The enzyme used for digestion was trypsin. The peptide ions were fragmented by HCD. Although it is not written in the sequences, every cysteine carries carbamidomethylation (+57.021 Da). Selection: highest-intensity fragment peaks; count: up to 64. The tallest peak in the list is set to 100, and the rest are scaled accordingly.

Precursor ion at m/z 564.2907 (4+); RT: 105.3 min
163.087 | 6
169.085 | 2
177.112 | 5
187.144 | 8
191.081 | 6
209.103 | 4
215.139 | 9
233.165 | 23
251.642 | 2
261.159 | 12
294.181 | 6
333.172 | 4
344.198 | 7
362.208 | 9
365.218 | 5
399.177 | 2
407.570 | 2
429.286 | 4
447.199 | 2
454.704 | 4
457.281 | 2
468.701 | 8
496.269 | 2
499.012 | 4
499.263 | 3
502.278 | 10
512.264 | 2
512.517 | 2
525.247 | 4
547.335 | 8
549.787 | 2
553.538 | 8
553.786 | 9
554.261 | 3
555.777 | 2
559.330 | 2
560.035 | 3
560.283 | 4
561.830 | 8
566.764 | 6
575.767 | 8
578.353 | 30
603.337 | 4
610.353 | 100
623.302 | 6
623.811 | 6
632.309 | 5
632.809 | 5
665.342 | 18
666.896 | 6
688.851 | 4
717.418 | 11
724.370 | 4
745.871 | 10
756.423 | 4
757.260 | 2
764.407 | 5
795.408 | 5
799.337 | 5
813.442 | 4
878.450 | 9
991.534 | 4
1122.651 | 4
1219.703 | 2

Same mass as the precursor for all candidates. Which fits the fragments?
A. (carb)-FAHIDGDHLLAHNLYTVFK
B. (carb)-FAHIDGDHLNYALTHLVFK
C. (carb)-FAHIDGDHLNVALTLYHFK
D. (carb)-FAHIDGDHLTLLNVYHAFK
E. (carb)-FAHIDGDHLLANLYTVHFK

(carb)-FAHIDGDHLTLLNVYHAFK, listed as D. Matched b and y ions per candidate: 8 for A, 9 for B, 8 for C, 22 for D and 8 for E.

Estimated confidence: 99%
Fragment assignments:
- y2 +FK, 294.181
- y3 +A, 365.218
- y4 +H, 502.278
- y4++, 251.642
- y5 +Y, 665.342
- y5++, 333.172
- y6 +V, 764.407
- y7 +N, 878.450
- y8 +L, 991.534
- y8++, 496.269
- y10++ +TL, 603.337
- y17++++, 499.012
- b1 +(carb)-F, 191.081
- b3 +AH, 399.177
- b4 +I, 512.264
- b7 +DGD, 799.337
- b8++ +H, 468.701
- b9++ +L, 525.247
- b10++ +T, 575.767
- b11++ +L, 632.309
- b12++ +L, 688.851
- b13++ +N, 745.871
- b14++ +V, 795.408
- b10-H2O++, 566.764
- b11-H2O++, 623.302
- a1, 163.087
- p-NH3++++, 560.035
- y17++++ isotope, 499.263
- p-NH3++++ isotope, 560.283
- b11++ isotope, 632.809